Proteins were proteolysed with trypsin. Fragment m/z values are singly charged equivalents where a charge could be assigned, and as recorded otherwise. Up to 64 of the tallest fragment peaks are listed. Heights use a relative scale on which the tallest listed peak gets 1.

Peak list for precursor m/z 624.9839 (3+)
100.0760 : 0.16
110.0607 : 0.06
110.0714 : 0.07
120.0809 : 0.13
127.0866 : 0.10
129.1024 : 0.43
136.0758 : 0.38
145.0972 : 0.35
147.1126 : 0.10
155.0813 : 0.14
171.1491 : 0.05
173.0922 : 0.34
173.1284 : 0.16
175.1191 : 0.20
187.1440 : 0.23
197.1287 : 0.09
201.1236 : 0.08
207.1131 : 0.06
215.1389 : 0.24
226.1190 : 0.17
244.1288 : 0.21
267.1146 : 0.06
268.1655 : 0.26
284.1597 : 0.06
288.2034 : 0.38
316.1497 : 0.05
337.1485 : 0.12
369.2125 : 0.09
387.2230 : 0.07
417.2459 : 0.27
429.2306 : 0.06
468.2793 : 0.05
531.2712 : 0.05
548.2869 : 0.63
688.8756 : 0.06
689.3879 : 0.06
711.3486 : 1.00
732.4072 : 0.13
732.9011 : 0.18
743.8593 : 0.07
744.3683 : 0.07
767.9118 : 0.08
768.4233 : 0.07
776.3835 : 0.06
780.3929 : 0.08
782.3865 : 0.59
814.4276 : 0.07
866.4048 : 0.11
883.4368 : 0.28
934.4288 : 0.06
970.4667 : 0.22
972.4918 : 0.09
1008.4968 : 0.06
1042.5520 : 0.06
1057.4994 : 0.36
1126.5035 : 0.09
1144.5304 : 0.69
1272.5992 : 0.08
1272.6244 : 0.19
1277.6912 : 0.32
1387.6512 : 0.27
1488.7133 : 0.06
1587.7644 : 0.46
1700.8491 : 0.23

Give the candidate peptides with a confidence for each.
ATLTVDKSSSTAYMELR
Chance of being right: 0.85
Lower-ranked matches: anything else, 0.15

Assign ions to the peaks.
136.0758 [immonium Y]; 145.0972 [a2]; 155.0813 [b2-H2O]; 173.0922 [b2]; 173.1284 [internal-TV-CO]; 175.1191 [y1]; 187.1440 [internal-TL-CO]; 197.1287 [internal-TL-H2O]; 201.1236 [internal-TV]; 215.1389 [internal-TL]; 244.1288 [internal-DK]; 268.1655 [b3-H2O]; 288.2034 [y2]; 316.1497 [internal-TVD]; 369.2125 [b4-H2O]; 387.2230 [b4]; 417.2459 [y3]; 468.2793 [b5-H2O]; 548.2869 [y4]; 711.3486 [y5]; 743.8593 [y13++]; 782.3865 [y6]; 866.4048 [y7-NH3]; 883.4368 [y7]; 970.4667 [y8]; 972.4918 [b10-H2O]; 1057.4994 [y9]; 1144.5304 [y10]; 1272.6244 [y11]; 1387.6512 [y12]; 1587.7644 [y14]; 1700.8491 [y15]

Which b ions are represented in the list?
b2 and b4.

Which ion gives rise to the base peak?
At m/z 711.3486 the ion is y5, which denotes the last 5 residues (YMELR), charge 1+.